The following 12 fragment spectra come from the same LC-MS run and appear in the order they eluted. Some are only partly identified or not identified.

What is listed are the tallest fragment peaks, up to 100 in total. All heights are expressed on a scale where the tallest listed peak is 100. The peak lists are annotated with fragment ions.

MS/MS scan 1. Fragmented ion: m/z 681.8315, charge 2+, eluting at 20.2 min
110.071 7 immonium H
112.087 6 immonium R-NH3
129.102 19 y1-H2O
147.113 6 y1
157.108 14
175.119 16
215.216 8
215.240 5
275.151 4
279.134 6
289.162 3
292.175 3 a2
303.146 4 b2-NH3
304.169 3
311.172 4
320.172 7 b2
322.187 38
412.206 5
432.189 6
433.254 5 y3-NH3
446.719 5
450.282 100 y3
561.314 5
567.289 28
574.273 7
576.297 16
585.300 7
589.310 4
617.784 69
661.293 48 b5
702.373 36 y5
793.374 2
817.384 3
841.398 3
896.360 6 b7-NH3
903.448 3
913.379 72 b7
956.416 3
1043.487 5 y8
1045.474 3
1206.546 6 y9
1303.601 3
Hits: {"RYPEDHDFRK": "near certain"}
Modified residues: none
Monoisotopic mass: 1361.6476 Da
Share of listed intensity explained: 55%
Cleavages seen: 5 of 9
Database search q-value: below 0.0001
Protein match: BCLAF1 and THRAP3 family member 3 (Bclaf3, A2AG58)

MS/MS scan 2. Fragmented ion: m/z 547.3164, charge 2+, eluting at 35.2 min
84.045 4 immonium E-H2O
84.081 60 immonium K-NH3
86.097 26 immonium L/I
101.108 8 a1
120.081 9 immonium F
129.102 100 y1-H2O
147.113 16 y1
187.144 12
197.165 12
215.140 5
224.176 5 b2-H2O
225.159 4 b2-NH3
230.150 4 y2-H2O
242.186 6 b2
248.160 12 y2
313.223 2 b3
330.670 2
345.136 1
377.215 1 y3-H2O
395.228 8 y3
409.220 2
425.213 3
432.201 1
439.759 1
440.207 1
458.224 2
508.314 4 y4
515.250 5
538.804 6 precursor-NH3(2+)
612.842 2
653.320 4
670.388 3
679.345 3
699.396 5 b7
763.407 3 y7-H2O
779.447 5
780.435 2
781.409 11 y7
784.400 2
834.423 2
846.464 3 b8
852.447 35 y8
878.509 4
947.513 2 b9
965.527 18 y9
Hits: {"KLAGSELFTK": "near certain"}
Modified residues: none
Monoisotopic mass: 1092.6179 Da
Share of listed intensity explained: 82%
Cleavages seen: 7 of 9
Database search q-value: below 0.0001
Protein match: Zinc finger CCCH domain-containing protein 13 (Zc3h13, E9Q784)

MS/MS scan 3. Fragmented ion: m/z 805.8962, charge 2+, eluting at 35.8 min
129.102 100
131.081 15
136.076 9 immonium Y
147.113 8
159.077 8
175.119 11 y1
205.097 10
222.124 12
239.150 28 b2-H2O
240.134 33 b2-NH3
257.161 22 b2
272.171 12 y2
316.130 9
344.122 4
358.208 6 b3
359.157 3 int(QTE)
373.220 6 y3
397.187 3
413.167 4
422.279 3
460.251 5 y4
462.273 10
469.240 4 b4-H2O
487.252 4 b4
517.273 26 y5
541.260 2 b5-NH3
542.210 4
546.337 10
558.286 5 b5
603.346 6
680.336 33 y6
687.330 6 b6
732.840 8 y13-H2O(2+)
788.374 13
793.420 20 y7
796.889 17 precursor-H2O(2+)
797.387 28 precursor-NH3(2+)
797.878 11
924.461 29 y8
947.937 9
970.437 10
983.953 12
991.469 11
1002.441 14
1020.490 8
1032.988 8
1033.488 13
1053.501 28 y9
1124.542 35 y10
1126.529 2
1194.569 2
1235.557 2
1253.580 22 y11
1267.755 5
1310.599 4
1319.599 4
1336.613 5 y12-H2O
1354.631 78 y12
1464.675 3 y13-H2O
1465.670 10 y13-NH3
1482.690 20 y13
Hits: {"KQTEAEMLYGSTPR": "near certain"}
Modified residues: none
Monoisotopic mass: 1609.7770 Da
Share of listed intensity explained: 61%
Cleavages seen: 13 of 13
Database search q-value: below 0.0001
Protein match: Protein regulator of cytokinesis 1 (Prc1, Q99K43)

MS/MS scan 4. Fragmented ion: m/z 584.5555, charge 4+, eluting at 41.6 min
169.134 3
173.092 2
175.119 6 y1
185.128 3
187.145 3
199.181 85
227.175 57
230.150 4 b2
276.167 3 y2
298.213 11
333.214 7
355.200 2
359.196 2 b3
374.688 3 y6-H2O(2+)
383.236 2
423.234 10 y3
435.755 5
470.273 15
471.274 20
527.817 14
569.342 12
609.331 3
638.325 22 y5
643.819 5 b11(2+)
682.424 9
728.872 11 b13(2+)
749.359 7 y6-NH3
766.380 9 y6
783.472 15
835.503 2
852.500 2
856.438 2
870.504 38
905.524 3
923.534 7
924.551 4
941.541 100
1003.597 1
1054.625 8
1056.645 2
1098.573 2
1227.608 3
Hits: {"TKELETAQDRNLGIQSQFTR": "very likely"}
Modified residues: none
Monoisotopic mass: 2334.1928 Da
Share of listed intensity explained: 16%
Cleavages seen: 9 of 19
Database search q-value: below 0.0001
Protein match: Nucleoprotein TPR (Tpr, F6ZDS4)
Probable co-eluting peptide: LLASTLVHSVK (2+), giving b2 227.18, b3 298.21, y3 333.21, y4 470.27, y5 569.34, y6 682.42, y7 783.47, b8 835.50, y8 870.50, y9 941.54, y10 1054.63

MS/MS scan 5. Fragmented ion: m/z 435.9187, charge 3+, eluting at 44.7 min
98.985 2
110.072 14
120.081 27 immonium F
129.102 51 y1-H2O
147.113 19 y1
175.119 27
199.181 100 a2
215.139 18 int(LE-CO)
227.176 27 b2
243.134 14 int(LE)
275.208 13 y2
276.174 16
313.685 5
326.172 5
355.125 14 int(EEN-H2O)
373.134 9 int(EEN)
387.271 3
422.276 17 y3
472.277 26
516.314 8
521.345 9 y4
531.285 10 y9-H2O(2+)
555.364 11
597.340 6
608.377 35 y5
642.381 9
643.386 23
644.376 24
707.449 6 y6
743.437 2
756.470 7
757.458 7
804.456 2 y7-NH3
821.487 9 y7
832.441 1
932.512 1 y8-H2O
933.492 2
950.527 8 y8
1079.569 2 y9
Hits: {"LLEENVSVFKK": "near certain"}
Modified residues: none
Monoisotopic mass: 1304.7340 Da
Share of listed intensity explained: 66%
Cleavages seen: 9 of 10
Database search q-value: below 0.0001
Protein match: Structural maintenance of chromosomes protein 4 (Smc4, Q8CG47)
Probable co-eluting peptide: LLQEIVR (2+), giving y1 175.12, y3 387.27, y4 516.31, y5 644.38, y6 757.46

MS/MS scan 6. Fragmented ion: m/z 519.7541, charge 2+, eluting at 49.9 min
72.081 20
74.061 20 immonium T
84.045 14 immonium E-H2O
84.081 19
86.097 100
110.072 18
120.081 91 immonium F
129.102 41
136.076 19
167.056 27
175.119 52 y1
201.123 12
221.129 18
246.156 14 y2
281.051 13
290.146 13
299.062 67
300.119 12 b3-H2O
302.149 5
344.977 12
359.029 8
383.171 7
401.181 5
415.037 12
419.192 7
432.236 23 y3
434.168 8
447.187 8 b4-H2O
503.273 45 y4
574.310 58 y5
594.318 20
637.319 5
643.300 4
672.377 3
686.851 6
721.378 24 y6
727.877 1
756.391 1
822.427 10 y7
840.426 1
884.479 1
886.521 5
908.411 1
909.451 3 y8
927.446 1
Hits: {"ESTFAAWAR": "near certain"}
Modified residues: none
Monoisotopic mass: 1037.4930 Da
Share of listed intensity explained: 44%
Cleavages seen: 8 of 8
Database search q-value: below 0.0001
Protein match: Developmental pluripotency-associated protein 2 (Dppa2, Q9CWH0)

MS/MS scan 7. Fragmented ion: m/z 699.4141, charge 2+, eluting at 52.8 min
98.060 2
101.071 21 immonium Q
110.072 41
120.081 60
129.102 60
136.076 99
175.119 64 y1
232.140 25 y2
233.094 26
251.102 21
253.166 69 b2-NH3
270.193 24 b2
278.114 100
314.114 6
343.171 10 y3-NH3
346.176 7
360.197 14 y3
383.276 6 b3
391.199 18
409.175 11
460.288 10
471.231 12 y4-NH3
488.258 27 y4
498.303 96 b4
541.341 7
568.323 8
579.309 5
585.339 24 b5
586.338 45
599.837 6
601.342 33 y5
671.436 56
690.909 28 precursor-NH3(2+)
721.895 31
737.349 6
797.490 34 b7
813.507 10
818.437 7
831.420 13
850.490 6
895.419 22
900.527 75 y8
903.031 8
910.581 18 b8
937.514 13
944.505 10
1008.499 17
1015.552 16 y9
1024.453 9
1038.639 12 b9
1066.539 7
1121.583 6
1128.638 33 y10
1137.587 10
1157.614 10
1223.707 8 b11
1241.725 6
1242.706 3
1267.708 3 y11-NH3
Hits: {"LRLDSIVIQQGR": "near certain"}
Modified residues: none
Monoisotopic mass: 1396.8150 Da
Share of listed intensity explained: 45%
Cleavages seen: 9 of 11
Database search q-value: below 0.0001

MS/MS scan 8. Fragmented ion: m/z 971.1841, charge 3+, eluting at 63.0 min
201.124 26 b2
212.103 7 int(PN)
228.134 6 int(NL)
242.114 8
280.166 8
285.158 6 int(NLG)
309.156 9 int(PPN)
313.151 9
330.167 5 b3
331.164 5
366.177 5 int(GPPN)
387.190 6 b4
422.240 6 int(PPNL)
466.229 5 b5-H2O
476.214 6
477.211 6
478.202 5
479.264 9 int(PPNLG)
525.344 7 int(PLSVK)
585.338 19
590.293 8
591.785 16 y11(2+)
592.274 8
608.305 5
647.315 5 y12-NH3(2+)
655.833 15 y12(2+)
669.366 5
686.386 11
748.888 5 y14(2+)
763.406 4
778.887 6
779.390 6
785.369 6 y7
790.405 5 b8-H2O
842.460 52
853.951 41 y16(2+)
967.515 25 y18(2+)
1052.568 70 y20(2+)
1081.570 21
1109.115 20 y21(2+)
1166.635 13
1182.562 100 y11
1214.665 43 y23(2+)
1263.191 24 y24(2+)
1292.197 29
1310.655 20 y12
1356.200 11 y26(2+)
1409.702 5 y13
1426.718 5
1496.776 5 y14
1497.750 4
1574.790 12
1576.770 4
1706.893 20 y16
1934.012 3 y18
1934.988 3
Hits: {"SIEGPPNLGINLPLSVKPATQNSANHSR": "very likely"}
Modified residues: none
Monoisotopic mass: 2910.5312 Da
Share of listed intensity explained: 67%
Cleavages seen: 13 of 27
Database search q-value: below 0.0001
Protein match: Zinc finger protein 532 (Zfp532, S4R2I9)

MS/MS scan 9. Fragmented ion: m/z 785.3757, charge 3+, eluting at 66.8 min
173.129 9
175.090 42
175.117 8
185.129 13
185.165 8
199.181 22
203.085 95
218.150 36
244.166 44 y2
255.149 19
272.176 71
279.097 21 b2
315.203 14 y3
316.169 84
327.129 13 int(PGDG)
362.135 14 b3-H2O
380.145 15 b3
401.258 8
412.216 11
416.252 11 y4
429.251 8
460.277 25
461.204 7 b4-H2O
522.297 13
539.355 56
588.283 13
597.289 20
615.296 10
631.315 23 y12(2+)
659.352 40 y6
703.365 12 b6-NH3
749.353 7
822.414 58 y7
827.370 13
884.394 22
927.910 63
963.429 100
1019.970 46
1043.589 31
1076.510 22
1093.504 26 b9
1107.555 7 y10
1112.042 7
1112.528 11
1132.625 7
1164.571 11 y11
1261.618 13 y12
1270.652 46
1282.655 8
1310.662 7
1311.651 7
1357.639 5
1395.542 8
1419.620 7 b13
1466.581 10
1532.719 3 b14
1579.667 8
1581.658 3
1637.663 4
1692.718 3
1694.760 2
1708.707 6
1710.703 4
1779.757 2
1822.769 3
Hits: {"YDTVLKDEEPGDGLYGWTAPK": "near certain"}
Modified residues: none
Monoisotopic mass: 2353.1114 Da
Share of listed intensity explained: 25%
Cleavages seen: 11 of 20
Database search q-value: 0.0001
Protein match: G patch domain-containing protein 1 (Gpatch1, Q9DBM1)

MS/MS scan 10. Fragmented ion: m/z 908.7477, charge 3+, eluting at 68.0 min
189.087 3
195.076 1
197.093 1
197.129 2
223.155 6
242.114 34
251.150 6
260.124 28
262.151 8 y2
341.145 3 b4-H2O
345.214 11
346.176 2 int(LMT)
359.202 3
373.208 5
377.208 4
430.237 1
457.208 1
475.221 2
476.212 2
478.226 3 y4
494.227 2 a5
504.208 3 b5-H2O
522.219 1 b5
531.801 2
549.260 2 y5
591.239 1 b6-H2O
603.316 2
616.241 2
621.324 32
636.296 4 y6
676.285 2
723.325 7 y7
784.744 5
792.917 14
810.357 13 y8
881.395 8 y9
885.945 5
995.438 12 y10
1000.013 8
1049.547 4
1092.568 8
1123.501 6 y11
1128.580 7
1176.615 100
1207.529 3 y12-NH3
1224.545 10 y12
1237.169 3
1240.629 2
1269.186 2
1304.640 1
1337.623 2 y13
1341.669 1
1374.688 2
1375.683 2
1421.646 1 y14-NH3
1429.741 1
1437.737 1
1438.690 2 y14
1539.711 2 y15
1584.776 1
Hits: {"ETAGYSSSSALMTTLTQNASSSATDSR": "near certain"}
Modified residues: none
Monoisotopic mass: 2723.2192 Da
Share of listed intensity explained: 23%
Cleavages seen: 14 of 26
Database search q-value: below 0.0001
Protein match: Inhibitor of growth protein 3 (Ing3, Q8VEK6)
Probable co-eluting peptide: TSAIPASVNLADSRTPAAAAAMNLASPR (3+), giving b2 189.09, b3 260.12, y3 359.20, b4 373.21, y4 430.24

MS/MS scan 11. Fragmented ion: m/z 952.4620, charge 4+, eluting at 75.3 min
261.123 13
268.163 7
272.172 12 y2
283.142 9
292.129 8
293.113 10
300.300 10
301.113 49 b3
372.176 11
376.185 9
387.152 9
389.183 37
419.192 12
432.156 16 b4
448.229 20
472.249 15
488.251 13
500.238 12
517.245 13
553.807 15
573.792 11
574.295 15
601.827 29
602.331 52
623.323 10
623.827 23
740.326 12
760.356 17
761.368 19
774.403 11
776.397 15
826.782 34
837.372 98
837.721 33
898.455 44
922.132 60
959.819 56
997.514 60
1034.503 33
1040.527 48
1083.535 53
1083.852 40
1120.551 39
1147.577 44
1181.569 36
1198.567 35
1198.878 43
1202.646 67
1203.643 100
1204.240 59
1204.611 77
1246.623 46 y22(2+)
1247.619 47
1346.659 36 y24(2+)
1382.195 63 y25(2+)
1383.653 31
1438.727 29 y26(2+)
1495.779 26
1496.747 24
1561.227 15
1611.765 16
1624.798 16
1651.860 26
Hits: {"NADMQEELIASLEEQLKLNGEQSEEHSASAPRPR": "toss-up"}

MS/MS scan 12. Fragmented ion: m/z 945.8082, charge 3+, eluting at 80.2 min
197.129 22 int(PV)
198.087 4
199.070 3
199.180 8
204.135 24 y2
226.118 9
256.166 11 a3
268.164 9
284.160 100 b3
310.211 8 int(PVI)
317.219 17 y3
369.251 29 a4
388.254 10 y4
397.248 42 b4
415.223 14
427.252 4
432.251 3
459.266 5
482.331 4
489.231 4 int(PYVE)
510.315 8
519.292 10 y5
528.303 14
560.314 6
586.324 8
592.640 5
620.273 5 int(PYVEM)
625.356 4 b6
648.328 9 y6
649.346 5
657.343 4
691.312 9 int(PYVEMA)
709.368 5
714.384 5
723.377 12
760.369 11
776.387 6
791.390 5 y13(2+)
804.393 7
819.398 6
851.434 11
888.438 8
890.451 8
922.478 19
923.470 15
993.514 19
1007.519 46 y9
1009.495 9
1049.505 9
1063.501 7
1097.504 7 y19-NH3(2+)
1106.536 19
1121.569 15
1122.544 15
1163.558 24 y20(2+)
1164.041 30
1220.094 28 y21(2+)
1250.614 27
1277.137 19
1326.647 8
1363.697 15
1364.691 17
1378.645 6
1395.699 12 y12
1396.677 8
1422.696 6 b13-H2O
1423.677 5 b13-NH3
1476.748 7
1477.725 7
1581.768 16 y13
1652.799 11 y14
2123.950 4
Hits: {"SPVIIDNTNTQAWEMKPYVEMAIGK": "near certain"}
Modified residues: none
Monoisotopic mass: 2834.3983 Da
Share of listed intensity explained: 50%
Cleavages seen: 13 of 24
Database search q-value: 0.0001
Protein match: NEDD4-binding protein 2-like 2 (N4bp2l2, Q8JZS6)

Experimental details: Sample: Mus musculus. Sample details: material: nuclear extract; extract: GFP-trap immunoprecipitate. Digestion was done with trypsin. MS2 spectra: HCD, acquired on Q Exactive HF-X.